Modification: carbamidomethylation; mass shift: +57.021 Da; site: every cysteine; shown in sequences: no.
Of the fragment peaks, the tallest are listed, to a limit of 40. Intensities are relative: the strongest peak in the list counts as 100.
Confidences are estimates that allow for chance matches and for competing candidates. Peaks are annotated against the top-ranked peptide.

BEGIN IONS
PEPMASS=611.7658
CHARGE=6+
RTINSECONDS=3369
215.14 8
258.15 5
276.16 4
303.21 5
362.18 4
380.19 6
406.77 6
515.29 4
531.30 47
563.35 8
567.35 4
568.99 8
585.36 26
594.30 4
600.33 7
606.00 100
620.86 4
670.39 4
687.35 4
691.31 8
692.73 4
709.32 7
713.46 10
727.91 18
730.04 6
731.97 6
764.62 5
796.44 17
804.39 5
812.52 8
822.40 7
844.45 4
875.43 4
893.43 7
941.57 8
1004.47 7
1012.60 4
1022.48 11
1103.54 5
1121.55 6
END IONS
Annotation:
m/z 303.21: y2
m/z 515.29: y4
m/z 258.15: y4²⁺
m/z 764.62: y20³⁺
Suggested sequence: MLPHAPGVQMQAIPEDAVHEDS[+79.9663]GDEDGEDPDKR - about even
Measured neutral mass: 3664.551 Da
Probably mixed in: ELHDVDLAEVKPLVEK (3+, m/z 612.00): y2 276.16, b3 380.19, y5 585.36, b6 709.32, y6 713.46, y7 812.52, b7 822.40, b8 893.43, y8 941.57, y9 1012.60, b9 1022.48, b10 1121.55

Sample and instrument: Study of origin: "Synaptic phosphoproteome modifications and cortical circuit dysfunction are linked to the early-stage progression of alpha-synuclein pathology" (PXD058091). The sample material stems from Mus musculus. Sample conditions: strain: C57; material: sensorimotor cortex homogenate; treatment: alpha-synuclein preformed fibrils; time: 3 months post-injection; extract: phosphopeptide enrichment (PolyMAC). Enzyme: trypsin. Precursors were fragmented using HCD; instrument: Orbitrap Fusion Lumos.